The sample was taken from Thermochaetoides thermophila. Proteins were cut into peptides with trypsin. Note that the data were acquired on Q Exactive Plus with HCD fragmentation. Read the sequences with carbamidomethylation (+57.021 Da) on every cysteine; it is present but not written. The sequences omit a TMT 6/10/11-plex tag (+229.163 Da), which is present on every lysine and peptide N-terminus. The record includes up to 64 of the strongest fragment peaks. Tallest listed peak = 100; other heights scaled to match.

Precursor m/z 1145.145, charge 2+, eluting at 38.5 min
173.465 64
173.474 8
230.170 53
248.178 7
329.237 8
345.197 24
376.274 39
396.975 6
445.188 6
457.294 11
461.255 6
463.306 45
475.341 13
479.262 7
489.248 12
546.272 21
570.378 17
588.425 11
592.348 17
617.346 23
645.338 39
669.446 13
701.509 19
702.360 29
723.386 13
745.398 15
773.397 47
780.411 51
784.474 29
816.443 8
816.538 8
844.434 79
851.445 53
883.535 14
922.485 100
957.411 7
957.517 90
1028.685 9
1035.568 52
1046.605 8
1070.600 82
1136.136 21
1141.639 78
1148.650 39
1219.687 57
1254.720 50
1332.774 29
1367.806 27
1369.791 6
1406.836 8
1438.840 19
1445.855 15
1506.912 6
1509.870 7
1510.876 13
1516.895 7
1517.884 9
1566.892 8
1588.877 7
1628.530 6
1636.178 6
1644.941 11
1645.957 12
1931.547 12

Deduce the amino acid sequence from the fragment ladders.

Charge 2+ and m/z 1145.145 put the neutral mass of the precursor at 2288.275 Da.

y series, read from the C-terminus, beginning at water plus a proton (19.018):
y1 376.274: +357.256 = K(+229.16)
y2 463.306: +87.032 = S
y3 592.348: +129.042 = E
y4 723.386: +131.038 = M
y5 780.411: +57.025 = G
y6 851.445: +71.034 = A
y7 922.485: +71.040 = A
y8 1035.568: +113.083 = L/I
y9 1148.650: +113.082 = L/I
y10 1219.687: +71.037 = A
y11 1332.774: +113.087 = L/I
y12 1445.855: +113.081 = L/I
y13 1516.895: +71.040 = A
y(n) 1644.941: +128.046 = a gap (could be Q, or A + G, in either order)
Subtracting the last y ion from MH+: 644.34 = a stretch of undetermined residues

b series, read from the N-terminus, beginning at a proton (1.007):
b1 345.197: +344.190 = D with the terminal +229.16
b3 489.248: +144.051 = a gap (could be G + S, in either order)
b4 546.272: +57.024 = G
b5 645.338: +99.066 = V
b6 702.360: +57.022 = G
b7 773.397: +71.037 = A
b8 844.434: +71.037 = A
b9 957.517: +113.083 = L/I
b10 1070.600: +113.083 = L/I
b11 1141.639: +71.039 = A
b12 1254.720: +113.081 = L/I
b13 1367.806: +113.086 = L/I
b14 1438.840: +71.034 = A
b15 1509.870: +71.030 = A
b16 1566.892: +57.022 = G

Result: D[144.051 Da]GVGAALLALLAAGMESK, incomplete where a mass is shown. Mass does not tell L from I, so L stands for either.

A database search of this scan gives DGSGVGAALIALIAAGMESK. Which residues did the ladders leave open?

144.051 Da is GS, whose residues add up to 144.053.
Peptide mass: 2288.282 Da (calculated).

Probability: 99%
Annotation:
- 230.170: whole tag
- 345.197: b1
- 376.274: y1
- 461.255: a3
- 463.306: y2
- 489.248: b3
- 546.272: b4
- 592.348: y3
- 617.346: a5
- 645.338: b5
- 702.360: b6
- 723.386: y4
- 745.398: a7
- 773.397: b7
- 780.411: y5
- 816.443: a8
- 844.434: b8
- 851.445: y6
- 922.485: y7
- 957.517: b9
- 1035.568: y8
- 1070.600: b10
- 1136.136: p-H2O++
- 1141.639: b11
- 1148.650: y9
- 1219.687: y10
- 1254.720: b12
- 1332.774: y11
- 1367.806: b13
- 1438.840: b14
- 1445.855: y12
- 1509.870: b15
- 1510.876: b15 13C
- 1516.895: y13
- 1566.892: b16
- 1644.941: y15
- 1645.957: y15 13C